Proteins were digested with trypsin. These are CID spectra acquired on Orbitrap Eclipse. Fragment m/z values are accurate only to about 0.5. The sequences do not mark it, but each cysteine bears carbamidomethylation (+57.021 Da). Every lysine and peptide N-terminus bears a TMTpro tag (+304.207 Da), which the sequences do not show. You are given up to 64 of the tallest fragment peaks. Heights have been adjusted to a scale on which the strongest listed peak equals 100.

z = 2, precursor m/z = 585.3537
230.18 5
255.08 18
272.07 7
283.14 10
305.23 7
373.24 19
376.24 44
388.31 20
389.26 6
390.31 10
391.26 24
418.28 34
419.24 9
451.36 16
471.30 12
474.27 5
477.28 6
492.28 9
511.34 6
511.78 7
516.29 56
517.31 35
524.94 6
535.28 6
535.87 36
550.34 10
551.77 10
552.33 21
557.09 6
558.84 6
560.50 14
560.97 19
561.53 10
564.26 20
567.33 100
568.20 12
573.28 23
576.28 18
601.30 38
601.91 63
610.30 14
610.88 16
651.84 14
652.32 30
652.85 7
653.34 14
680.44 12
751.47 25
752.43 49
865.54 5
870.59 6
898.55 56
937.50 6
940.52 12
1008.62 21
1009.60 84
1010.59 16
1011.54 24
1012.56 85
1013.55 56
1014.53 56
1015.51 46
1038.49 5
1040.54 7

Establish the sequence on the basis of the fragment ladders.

For the precursor at m/z 585.3537 in charge state 2+, the neutral mass is 1168.693 Da.

y ions: C-terminus first, starting mass water plus a proton (19.018):
y2 272.07: +253.05 = perhaps P + R (order unknown)
y3 419.24: +147.17 = F
y5 653.34: +234.10 = perhaps A + Y, or F + S, or H + P, or M(+15.99) + S (order unknown)
y6 752.43: +99.09 = V
MH+ - last y ion: 417.27 = L/I with the terminal +304.21

b ladder as read from the N-terminus, with a proton (1.007) as the base:
b1 418.28: +417.27 = L/I with the terminal +304.21
b3 680.44: +262.16 = perhaps D + F, or D + M(+15.99), or M + M, or V + Y (order unknown)
b4 751.47: +71.03 = A
b5 898.55: +147.08 = F
(MH+ - H2O) less the final b ion: 253.14 = perhaps P + R (order unknown)

The complement of y 653.34 lies 163.07 from b 680.44: Y

Together the steps give LVYAF[253.05], with each open stretch written as its mass. Mass does not tell L from I, so L stands for either.

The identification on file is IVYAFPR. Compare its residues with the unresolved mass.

253.05 = PR (calculated 253.154)
Total: 1168.693 Da calculated, 1168.693 Da from the precursor.

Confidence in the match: 99%
Fragment matches:
255.08 y2-NH3
272.07 y2
390.31 a1
418.28 b1
419.24 y3
576.28 precursor-H2O²⁺
652.32 a3
653.34 y5
680.44 b3
751.47 b4
752.43 y6
870.59 a5
898.55 b5